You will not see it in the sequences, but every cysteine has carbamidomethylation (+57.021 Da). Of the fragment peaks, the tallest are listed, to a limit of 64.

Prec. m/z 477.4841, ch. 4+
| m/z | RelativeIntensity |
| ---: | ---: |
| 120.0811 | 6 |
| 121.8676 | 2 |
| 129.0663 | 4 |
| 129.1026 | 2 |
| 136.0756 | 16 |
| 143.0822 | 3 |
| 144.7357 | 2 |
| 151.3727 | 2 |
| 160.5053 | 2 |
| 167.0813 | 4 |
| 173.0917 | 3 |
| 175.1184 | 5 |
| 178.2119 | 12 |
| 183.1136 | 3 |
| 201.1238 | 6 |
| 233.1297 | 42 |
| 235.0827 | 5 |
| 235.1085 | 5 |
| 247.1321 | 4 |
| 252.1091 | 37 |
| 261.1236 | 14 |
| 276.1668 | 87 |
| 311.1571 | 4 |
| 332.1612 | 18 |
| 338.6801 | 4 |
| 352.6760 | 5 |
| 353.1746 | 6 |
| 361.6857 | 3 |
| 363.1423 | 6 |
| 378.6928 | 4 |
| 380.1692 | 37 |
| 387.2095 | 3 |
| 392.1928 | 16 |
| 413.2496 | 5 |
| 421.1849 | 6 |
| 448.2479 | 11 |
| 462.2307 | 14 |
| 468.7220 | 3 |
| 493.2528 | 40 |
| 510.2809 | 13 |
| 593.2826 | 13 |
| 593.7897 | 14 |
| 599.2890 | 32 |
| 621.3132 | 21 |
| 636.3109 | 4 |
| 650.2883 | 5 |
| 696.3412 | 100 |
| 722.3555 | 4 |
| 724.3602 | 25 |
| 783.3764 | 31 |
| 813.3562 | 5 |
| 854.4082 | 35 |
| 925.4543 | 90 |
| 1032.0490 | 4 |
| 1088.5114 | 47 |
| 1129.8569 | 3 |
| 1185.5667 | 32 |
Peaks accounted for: 175.12 [y1 +R]; 276.17 [y2 +T]; 462.23 [y4 +AD]; 599.29 [y5 +H]; 696.34 [y6 +P]; 783.38 [y7 +S]; 392.19 [y7 2+]; 854.41 [y8 +A]; 925.45 [y9 +A]; 1088.51 [y10 +Y]; 1185.57 [y11 +P]; 593.28 [y11 2+]; 252.11 [b2 +NH]; 380.17 [b3 +Q]; 493.25 [b4 +L]; 247.13 [b4 2+]; 621.31 [b5 +Q]; 311.16 [b5 2+]; 722.36 [b6 +T]; 361.69 [b6 2+]; 235.08 [b2-NH3]; 363.14 [b3-NH3]; 352.68 [b6-H2O 2+]; 353.17 [b6-NH3 2+]; 636.31 [prec 3+]; 143.08 [internal AA]; 233.13 [internal PY-CO]; 235.11 [internal YA]; 261.12 [internal PY]; 332.16 [internal PYA]; 421.18 [internal PHAD]; 136.08 [Y immonium]; 593.79 [y11 2+ 13C]
ID: NHQLQTPYAASPHADTR, 99%
Modifications: none
Theoretical neutral mass: 1905.9082 Da
Intensity explained: 86%
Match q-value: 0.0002
Source protein: Ankyrin repeat and zinc finger domain-containing protein 1-like (LOC113501801, A0A7E5WDU0)
Residues: 568-584
Observed mass: 1905.907 Da
Stretches of unproven order: N1-H2, A14-D15

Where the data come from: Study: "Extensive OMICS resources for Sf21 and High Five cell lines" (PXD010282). The study covers Spodoptera frugiperda and Trichoplusia ni. Recorded for this sample: strain: High Five; material: cells; extract: tryptic peptides, high pH reversed-phase prefractionated; method: MaxQuant Andromeda peak list, HCD FTMS. The protease here was trypsin. Peaks come from MaxQuant's processed lists, in which most multiply charged fragments are given as 1+.